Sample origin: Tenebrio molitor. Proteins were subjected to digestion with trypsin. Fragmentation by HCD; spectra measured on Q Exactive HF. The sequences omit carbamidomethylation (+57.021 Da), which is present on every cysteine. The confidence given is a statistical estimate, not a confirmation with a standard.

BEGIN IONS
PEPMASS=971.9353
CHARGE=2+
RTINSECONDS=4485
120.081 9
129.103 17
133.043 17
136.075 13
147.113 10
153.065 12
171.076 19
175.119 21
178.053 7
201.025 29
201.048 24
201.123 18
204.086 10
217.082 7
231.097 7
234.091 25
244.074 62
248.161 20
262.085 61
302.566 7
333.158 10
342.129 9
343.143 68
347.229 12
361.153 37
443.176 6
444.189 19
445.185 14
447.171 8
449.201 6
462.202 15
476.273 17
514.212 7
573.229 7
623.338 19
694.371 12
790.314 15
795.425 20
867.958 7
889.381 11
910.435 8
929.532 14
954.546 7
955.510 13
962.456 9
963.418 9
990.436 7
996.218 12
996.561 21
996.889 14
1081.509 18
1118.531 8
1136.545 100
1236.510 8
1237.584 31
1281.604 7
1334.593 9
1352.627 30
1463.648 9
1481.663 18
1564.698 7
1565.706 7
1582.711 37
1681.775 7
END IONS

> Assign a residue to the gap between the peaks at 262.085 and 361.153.
Observed difference: 99.068. Matching residue: valine (V). Residue mass: 99.068.

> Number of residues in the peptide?
Its length is 17 residues.

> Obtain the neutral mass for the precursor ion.
(m/z − 1.00728) × 2 = 1941.856 Da.

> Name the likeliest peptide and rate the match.
CTVTEDTPEDTAFEVTK, 99%

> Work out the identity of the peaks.
* 147.11 = y(1)
* 248.16 = y(2)
* 347.23 = y(3)
* 476.27 = y(4)
* 623.34 = y(5)
* 694.37 = y(6)
* 795.43 = y(7)
* 1136.55 = y(10)
* 1237.58 = y(11)
* 1352.63 = y(12)
* 1481.66 = y(13)
* 1582.71 = y(14)
* 1681.78 = y(15)
* 262.09 = b(2)
* 361.15 = b(3)
* 462.20 = b(4)
* 129.10 = y(1)-H2O
* 1118.53 = y(10)-H2O
* 1463.65 = y(13)-H2O
* 1564.70 = y(14)-H2O
* 244.07 = b(2)-H2O
* 343.14 = b(3)-H2O
* 444.19 = b(4)-H2O
* 573.23 = b(5)-H2O
* 133.04 = a(1)
* 234.09 = a(2)
* 333.16 = a(3)
* 963.42 = precursor-NH3(2+)
* 201.12 = internal TV
* 217.08 = internal DT
* 231.10 = internal TE
* 342.13 = internal PED
* 443.18 = internal EDTP
* 447.17 = internal TEDT
* 449.20 = internal TAFE
* 514.21 = internal PEDTA
* 120.08 = imm. F
* 1565.71 = y(14)-H2O isotope

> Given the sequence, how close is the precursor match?
Taking 971.9330 as the calculated m/z, the error equals +2.4 ppm.